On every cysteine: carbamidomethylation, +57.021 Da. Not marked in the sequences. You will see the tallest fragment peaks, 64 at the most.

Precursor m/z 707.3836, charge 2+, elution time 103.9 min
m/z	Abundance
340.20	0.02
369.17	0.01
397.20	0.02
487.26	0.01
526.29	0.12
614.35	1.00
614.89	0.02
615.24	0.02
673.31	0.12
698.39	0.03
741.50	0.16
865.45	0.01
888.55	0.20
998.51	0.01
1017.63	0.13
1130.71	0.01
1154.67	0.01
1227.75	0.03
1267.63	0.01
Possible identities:
1. GEPIEFPLDGVIK [0.99]
Modifications: none | Calculated monoisotopic mass: 1412.7551 Da | Intensity explained: 96% | Backbone bonds with an ion: 8 of 12 | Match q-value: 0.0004 | From protein: peptidylprolyl isomerase (AB1Y20_018434, A0AB34JPW5) | Residues: 179-191 | Precursor neutral mass: 1412.753 Da | Residues the ladder does not order: G1-E2, P7-D9, G10-V11
Fragment matches:
y11++ 614.35
y8 888.55
y7 741.50
y9 1017.63
b5 526.29
b6 673.31
parent-H2O++ 698.39
y11 1227.75
b4 397.20
b12 1267.63
y10 1130.71
b11 1154.67
b8-H2O 865.45
b9 998.51

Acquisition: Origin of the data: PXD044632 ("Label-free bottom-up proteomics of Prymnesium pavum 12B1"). Taxon: Prymnesium parvum. Sample details: strain: 12B1; material: lyophilized cell pellet; extract: tryptic peptides (urea/SDS lysate). The proteins underwent trypsin digestion. The mass spectrometer used was Orbitrap Fusion, with CID as the fragmentation method. Fragment m/z values are accurate only to about 0.5.